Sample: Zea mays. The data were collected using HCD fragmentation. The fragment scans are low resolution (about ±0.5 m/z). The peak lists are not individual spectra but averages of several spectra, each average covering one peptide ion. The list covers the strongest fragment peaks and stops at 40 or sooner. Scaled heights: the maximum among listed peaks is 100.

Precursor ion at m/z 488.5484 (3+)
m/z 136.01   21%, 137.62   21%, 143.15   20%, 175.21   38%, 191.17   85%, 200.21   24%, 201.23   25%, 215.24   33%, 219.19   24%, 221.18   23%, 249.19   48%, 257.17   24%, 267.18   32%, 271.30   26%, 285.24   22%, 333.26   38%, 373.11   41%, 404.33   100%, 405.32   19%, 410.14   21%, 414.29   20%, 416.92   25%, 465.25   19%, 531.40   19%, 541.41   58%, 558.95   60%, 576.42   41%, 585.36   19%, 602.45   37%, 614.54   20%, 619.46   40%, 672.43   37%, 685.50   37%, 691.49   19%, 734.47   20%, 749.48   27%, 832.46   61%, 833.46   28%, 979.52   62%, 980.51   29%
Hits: {"AFEHFC[Carbamidomethyl]MHAASR": 0.99}
PTMs: carbamidomethylation on C6
Chemical formula: C63H90N20O17S2
Share of listed intensity explained: 58%
Identified fragments:
175.21	y1
333.26	y3
404.33	y4
541.41	y5
271.30	y5²⁺
672.43	y6
832.46	y7
416.92	y7²⁺
979.52	y8
558.95	y9²⁺
373.11	y9³⁺
465.25	y11³⁺
219.19	b2
614.54	y10-H2O²⁺
201.23	b2-H2O
191.17	a2
405.32	y4 13C
833.46	y7 13C
980.51	y8 13C